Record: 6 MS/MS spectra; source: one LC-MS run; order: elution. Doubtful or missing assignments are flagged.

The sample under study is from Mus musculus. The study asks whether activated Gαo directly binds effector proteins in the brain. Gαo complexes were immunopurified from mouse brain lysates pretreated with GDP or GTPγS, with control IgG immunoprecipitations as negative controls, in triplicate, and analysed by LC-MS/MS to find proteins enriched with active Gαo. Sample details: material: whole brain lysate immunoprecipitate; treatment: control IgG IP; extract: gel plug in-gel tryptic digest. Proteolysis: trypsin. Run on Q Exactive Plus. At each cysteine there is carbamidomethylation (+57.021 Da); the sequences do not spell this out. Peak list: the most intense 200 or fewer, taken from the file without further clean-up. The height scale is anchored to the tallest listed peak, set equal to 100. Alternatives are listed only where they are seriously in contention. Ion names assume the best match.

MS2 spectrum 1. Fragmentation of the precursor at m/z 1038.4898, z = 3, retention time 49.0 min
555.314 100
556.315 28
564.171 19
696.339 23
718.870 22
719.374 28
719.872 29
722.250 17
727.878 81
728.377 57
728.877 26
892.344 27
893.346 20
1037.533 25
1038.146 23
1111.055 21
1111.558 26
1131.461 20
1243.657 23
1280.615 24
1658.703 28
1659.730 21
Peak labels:
555.314 y4
727.878 y12++
1111.055 y20++
892.344 b10
1131.461 b13 +APA
1658.703 b18
718.870 y12-H2O++
719.374 y12-NH3++
1038.146 p+++
556.315 y4 isotope
719.872 y12-NH3++ isotope
728.377 y12++ isotope
728.877 y12++ 2nd isotope
893.346 b10 isotope
1111.558 y20++ isotope
Sequence: VASASGGSCDAPAPAPFN(deam)HRPGSHLDSHRR at M+1
Confidence: 60%

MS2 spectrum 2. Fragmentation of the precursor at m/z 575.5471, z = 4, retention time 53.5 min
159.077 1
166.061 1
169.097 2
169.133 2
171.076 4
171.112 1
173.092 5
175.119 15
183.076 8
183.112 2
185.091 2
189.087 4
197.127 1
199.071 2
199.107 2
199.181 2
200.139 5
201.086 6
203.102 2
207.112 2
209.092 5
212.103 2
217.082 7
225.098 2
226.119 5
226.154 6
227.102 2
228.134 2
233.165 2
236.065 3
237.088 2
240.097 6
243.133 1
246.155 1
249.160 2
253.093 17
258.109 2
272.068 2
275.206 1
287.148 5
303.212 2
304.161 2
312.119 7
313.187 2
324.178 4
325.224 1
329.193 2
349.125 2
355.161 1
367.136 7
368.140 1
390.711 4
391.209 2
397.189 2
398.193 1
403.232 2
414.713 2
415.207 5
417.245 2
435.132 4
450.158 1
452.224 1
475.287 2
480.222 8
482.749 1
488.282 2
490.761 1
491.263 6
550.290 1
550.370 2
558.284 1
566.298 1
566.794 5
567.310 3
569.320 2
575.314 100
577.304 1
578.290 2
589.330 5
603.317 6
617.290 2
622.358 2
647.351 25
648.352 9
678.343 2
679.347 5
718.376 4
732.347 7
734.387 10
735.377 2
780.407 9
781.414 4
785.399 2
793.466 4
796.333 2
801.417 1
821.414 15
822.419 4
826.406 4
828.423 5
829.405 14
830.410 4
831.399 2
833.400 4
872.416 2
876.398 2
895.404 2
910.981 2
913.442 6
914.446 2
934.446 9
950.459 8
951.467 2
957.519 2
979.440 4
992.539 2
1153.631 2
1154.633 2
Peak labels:
175.119 y1 +R
304.161 y2 +E
417.245 y3 +L
603.317 y5 +GE
732.347 y6 +Q(deam)
829.405 y7 +P
415.207 y7++
957.519 y8 +K
1153.631 y10 +PV
577.304 y10++
253.093 b2 +DH
367.136 b3 +N
480.222 b4 +I
566.298 b15+++
349.125 b3-H2O
225.098 a2
452.224 a4
313.187 int(SPK)
325.224 int(KPV)
355.161 int(PQE)
550.370 int(PKPVK)
368.140 b3 isotope
830.410 y7 isotope
1154.633 y10 isotope
Sequence: DHNIPQESPKPVKPQ(deam)GELER
Confidence: 98%

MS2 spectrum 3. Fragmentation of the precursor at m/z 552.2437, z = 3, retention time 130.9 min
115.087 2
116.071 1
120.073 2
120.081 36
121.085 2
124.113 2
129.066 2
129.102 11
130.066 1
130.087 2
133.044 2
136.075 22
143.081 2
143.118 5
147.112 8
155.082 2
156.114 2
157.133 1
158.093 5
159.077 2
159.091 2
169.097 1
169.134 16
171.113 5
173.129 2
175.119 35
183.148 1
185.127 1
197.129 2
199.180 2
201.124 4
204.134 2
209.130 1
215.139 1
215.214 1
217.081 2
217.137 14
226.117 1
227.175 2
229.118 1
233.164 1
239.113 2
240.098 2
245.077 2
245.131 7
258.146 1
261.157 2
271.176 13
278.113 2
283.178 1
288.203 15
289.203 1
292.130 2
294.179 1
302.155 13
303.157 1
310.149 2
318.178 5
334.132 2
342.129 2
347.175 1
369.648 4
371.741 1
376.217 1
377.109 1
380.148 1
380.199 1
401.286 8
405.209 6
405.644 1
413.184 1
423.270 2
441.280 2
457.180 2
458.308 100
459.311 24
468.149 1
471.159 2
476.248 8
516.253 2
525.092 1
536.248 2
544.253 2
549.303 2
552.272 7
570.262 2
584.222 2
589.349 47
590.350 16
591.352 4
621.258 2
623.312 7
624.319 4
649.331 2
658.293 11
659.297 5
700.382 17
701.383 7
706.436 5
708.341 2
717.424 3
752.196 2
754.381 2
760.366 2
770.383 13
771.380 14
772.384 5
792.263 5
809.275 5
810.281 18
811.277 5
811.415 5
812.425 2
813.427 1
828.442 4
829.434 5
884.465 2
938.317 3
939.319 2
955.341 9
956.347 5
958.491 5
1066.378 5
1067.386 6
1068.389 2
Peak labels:
175.119 y1 +R
288.203 y2 +L
401.286 y3 +L
458.308 y4 +G
589.349 y5 +M
245.131 b2 +IM
302.155 b3 +G
809.275 b7
938.317 b8 +E
1066.378 b9 +Q
158.093 y1-NH3
271.176 y2-NH3
441.280 y4-NH3
700.382 y6-NH3
828.442 y7-H2O
829.434 y7-NH3
217.137 a2
143.118 int(GI-CO)
171.113 int(GI)
199.180 int(LL-CO)
217.081 int(DE-CO)
227.175 int(LL)
245.077 int(DE)
303.157 b3 isotope
459.311 y4 isotope
590.350 y5 isotope
591.352 y5 2nd isotope
701.383 y6-NH3 isotope
939.319 b8 isotope
1067.386 b9 isotope
1068.389 b9 2nd isotope
Sequence: IMGIPEDEQMGLLR with an iron(III) ion in place of three protons (+52.911 Da) (unlocalised)
Confidence: 90%

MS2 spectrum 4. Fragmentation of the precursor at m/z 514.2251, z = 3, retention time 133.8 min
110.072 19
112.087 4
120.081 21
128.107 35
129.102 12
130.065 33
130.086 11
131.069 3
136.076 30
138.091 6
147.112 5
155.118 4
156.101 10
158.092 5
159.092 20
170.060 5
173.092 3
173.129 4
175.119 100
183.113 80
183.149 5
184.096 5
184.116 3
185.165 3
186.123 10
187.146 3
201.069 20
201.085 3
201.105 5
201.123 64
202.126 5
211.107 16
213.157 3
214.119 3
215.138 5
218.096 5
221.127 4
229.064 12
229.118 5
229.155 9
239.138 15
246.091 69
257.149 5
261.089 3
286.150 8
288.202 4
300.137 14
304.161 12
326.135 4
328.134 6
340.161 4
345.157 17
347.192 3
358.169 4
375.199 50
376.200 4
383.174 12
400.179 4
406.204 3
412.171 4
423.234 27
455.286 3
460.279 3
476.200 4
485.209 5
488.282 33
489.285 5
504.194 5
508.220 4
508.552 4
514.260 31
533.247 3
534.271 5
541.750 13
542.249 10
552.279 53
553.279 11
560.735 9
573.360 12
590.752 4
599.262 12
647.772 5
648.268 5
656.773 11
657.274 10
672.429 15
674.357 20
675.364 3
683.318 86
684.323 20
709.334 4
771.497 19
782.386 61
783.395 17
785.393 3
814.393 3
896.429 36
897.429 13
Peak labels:
175.119 y1 +R
304.161 y2 +E
375.199 y3 +A
488.282 y4 +I
674.357 y5 +W
485.209 y7++ +E(ca)Q
541.750 y8++ +L
599.262 y9++ +D
656.773 y10++ +D
229.118 b2 +EV
158.092 y1-NH3
286.150 y2-H2O
358.169 y3-NH3
785.393 y6-NH3
476.200 y7-H2O++
590.752 y9-NH3++
647.772 y10-H2O++
211.107 b2-H2O
326.135 b3-H2O
201.123 a2
508.220 p-H2O+++
112.087 R-NH3 immonium
159.092 W immonium
202.126 a2 isotope
376.200 y3 isotope
489.285 y4 isotope
508.552 p-H2O+++ isotope
542.249 y8++ isotope
648.268 y10-H2O++ isotope
657.274 y10++ isotope
675.364 y5 isotope
Sequence: EVDDLEQWIAER plus a calcium ion in place of two protons (+37.947 Da), site not determined
Confidence: 90%

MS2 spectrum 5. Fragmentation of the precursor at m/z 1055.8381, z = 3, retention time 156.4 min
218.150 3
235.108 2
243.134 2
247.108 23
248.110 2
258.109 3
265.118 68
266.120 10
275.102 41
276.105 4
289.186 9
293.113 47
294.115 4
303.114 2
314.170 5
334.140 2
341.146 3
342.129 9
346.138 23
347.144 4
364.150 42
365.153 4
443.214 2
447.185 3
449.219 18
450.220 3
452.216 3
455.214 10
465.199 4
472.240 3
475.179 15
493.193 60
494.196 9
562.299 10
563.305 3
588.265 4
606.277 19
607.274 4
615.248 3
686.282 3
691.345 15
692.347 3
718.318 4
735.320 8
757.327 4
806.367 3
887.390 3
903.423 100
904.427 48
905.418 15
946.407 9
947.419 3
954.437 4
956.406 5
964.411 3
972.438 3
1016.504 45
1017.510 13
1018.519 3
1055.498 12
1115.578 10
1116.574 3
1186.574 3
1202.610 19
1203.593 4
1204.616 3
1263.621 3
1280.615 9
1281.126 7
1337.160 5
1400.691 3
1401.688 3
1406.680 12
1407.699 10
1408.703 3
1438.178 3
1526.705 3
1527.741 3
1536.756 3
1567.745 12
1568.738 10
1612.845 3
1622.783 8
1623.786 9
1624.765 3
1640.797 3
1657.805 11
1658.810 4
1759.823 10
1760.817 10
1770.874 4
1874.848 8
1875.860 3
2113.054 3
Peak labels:
218.150 y2 +AK
289.186 y3 +A
449.219 y4 +C
562.299 y5 +L
691.345 y6 +E
806.367 y7 +D
903.423 y8 +P
452.216 y8++
1016.504 y9 +L
1115.578 y10 +V
1202.610 y11 +S
1622.783 y15
1874.848 y17 +DH
1280.615 y23++
1337.160 y24++ +I
1401.688 y25++ +E
293.113 b2 +(ac)-SY
364.150 b3 +A
493.193 b4 +E
606.277 b5 +I
735.320 b6 +E
1406.680 b12
1759.823 b15 +HSE
443.214 y8-H2O++
275.102 b2-H2O
346.138 b3-H2O
475.179 b4-H2O
588.265 b5-H2O
946.407 b8-H2O
1526.705 b13-NH3
265.118 a2
465.199 a4
235.108 int(YA)
243.134 int(EI)
258.109 int(EQ)
303.114 int(CAA)
314.170 int(AEI)
334.140 int(EGF)
342.129 int(PDE)
455.214 int(LPDE)
472.240 int(IEQT)
615.248 int(PDELC)
686.282 int(PDELCA)
266.120 a2 isotope
276.105 b2-H2O isotope
294.115 b2 isotope
347.144 b3-H2O isotope
365.153 b3 isotope
450.220 y4 isotope
494.196 b4 isotope
563.305 y5 isotope
692.347 y6 isotope
904.427 y8 isotope
1017.510 y9 isotope
1018.519 y9 2nd isotope
1116.574 y10 isotope
1281.126 y23++ isotope
1623.786 y15 isotope
1760.817 b15 isotope
1875.860 y17 isotope
Sequence: (ac)-SYAEIEQTITLDHSEGFSVLPDELCAAK
Confidence: 90%

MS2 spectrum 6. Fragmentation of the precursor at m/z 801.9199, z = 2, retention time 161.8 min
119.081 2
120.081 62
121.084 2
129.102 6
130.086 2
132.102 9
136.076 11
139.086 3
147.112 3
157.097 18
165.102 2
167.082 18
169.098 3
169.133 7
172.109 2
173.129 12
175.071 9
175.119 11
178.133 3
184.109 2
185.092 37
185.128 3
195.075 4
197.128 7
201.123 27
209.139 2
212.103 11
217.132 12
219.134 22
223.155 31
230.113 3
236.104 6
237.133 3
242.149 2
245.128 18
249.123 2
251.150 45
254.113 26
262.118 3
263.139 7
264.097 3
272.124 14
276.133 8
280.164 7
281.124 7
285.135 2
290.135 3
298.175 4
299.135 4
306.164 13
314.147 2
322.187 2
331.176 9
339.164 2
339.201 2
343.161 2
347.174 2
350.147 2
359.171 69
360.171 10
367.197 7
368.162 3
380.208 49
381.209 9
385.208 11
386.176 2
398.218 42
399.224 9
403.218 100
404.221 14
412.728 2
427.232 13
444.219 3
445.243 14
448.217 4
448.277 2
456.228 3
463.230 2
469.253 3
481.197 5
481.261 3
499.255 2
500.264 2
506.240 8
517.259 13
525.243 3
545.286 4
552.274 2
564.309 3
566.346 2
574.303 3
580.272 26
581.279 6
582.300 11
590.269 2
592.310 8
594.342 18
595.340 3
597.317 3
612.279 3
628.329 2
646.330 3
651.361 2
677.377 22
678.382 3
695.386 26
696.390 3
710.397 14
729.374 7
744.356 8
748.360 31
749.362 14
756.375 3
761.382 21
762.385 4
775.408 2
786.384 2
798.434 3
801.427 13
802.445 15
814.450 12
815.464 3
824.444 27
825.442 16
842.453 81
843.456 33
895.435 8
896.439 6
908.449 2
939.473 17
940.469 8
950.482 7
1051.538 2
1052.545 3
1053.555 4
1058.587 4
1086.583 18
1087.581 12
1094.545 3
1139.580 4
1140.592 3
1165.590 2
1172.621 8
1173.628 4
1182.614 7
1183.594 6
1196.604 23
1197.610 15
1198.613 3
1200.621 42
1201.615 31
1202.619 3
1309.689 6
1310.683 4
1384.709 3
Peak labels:
132.102 y1 +L
219.134 y2 +S
306.164 y3 +S
403.218 y4 +P
517.259 y5 +N
761.382 y7 +PF
908.449 y8 +F
251.150 b2 +HI
398.218 b3 +F
594.342 b5 +PV
695.386 b6 +T
842.453 b7 +F
1086.583 b9 +PF
1200.621 b10 +N
1384.709 b12 +PS
201.123 y2-H2O
385.208 y4-H2O
499.255 y5-H2O
744.356 y7-NH3
380.208 b3-H2O
677.377 b6-H2O
824.444 b7-H2O
412.728 b7-H2O++
1182.614 b10-H2O
1183.594 b10-NH3
223.155 a2
566.346 a5
1058.587 a9
1172.621 a10
157.097 int(PS-CO)
167.082 int(PS-H2O)
169.133 int(PV-CO)
175.071 int(SS)
184.109 int(NP-CO)
185.092 int(PS)
197.128 int(PV)
212.103 int(NP)
217.132 int(FP-CO)
245.128 int(FP)
249.123 int(TF)
254.113 int(PSS-H2O)
262.118 int(FN)
272.124 int(PSS)
280.164 int(PVT-H2O)
281.124 int(NPS-H2O)
298.175 int(PVT)
299.135 int(NPS)
359.171 int(PFN)
445.243 int(FPVT)
506.240 int(FPFN)
120.081 F immonium
121.084 F immonium isotope
360.171 int(PFN) isotope
381.209 b3-H2O isotope
399.224 b3 isotope
404.221 y4 isotope
595.340 b5 isotope
678.382 b6-H2O isotope
696.390 b6 isotope
762.385 y7 isotope
825.442 b7-H2O isotope
843.456 b7 isotope
1087.581 b9 isotope
1173.628 a10 isotope
1201.615 b10 isotope
1202.619 b10 2nd isotope
Sequence: HIFPVTFPFNPSSL
Confidence: 99%